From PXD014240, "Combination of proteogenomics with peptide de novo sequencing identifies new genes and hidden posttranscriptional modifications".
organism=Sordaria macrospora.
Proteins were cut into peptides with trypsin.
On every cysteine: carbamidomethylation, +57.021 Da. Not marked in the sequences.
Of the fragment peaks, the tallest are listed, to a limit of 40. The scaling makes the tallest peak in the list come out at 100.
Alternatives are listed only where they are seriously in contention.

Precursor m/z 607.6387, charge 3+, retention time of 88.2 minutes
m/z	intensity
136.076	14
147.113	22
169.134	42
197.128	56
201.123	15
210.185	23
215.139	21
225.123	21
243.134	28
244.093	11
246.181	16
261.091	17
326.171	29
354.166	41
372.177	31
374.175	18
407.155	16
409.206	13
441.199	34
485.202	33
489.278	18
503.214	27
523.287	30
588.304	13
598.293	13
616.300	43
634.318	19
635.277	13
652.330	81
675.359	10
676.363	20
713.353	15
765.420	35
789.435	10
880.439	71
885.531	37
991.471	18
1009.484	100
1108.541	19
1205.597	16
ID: ELEMLPVEDIENYVK (0.99)
Mods: none; Chemical formula: C81H129N17O28S; Monoisotopic mass: 1819.8914 Da; Error: +1.6 ppm; Bonds covered: 12 of 14; Protein's organism: Sordaria macrospora; Observed mass: 1819.894 Da; Residues whose order the peaks leave open: E1-L2, N12-Y13
Labelled peaks: 136.076 = Imm-Y; 147.113 = y1; 169.134 = int. PV-CO; 197.128 = int. PV; 215.139 = a2; 225.123 = b2-H2O; 243.134 = b2; 244.093 = int. EN; 246.181 = y2; 261.091 = int. EM; 326.171 = int. PVE; 354.166 = b3-H2O; 372.177 = b3; 374.175 = int. LEM; 407.155 = int. ENY; 441.199 = int. PVED; 485.202 = b4-H2O; 503.214 = b4; 523.287 = y4; 588.304 = a5; 598.293 = b5-H2O; 616.300 = b5; 634.318 = y5-H2O; 652.330 = y5; 713.353 = b6; 765.420 = y6; 880.439 = y7; 991.471 = y8-H2O; 1009.484 = y8; 1108.541 = y9; 1205.597 = y10